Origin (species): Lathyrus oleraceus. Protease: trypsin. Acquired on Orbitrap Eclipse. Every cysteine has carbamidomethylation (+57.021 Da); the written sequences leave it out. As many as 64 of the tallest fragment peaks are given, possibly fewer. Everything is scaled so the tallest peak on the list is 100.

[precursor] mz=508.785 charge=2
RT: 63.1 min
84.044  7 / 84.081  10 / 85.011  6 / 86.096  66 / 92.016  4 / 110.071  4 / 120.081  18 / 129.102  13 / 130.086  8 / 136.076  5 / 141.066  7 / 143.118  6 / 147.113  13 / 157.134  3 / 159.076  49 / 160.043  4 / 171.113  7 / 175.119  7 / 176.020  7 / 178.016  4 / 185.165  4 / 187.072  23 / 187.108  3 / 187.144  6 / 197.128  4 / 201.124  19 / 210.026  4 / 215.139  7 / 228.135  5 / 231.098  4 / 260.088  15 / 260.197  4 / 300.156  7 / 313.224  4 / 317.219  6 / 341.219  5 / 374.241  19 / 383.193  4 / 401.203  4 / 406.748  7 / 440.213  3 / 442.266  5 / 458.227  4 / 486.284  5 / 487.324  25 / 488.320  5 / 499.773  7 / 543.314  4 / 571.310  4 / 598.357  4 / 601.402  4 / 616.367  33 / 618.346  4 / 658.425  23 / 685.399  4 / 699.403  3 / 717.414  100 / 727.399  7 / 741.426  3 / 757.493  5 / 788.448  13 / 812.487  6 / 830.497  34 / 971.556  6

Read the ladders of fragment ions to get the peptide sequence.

Precursor record: m/z 508.785 | charge 2+ | neutral mass 1015.555 Da.

y ladder (C-terminus first), start = water + proton (19.018):
y1 147.113: +128.095 = K
y2 260.197: +113.084 = L/I
y3 317.219: +57.022 = G
y4 374.241: +57.022 = G
y5 487.324: +113.083 = L/I
y6 616.367: +129.043 = E
y7 717.414: +101.047 = T
y8 830.497: +113.083 = L/I
What is left from the last y ion to MH+: 186.07 = possibly W, or A + D, or E + G (order not shown)

b-ion series, N-terminus onward, starting at 1.007 (a proton):
b? 187.072: +186.065 = possibly W, or A + D, or E + G (order not shown)
b? 300.156: +113.084 = L/I
b? 401.203: +101.047 = T

From these steps alone: (186.065 Da)LTELGGLK. Any L could be I.

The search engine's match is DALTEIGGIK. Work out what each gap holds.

- DA: calculated 186.064, observed 186.065
The whole peptide comes to 1015.555 Da, against 1015.555 measured.

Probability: 99%
Annotated peaks: {"immonium E-H2O": 84.04, "immonium K-NH3": 84.08, "immonium L/I": 86.10, "y1-H2O": 129.10, "y1-NH3": 130.09, "internal-IG-CO": 143.12, "y1": 147.11, "a2": 159.08, "internal-IG": 171.11, "b2": 187.07, "internal-LT-CO": 187.14, "internal-LT-H2O": 197.13, "internal-LT": 215.14, "internal-IGG": 228.14, "internal-TE": 231.10, "y2": 260.20, "b3": 300.16, "y3": 317.22, "internal-IGGI": 341.22, "y4": 374.24, "b4-H2O": 383.19, "b4": 401.20, "y8-H2O++": 406.75, "y9-H2O++": 442.27, "y5": 487.32, "y6-H2O": 598.36, "y6": 616.37, "y7-H2O": 699.40, "y7": 717.41, "y8-H2O": 812.49, "y8": 830.50}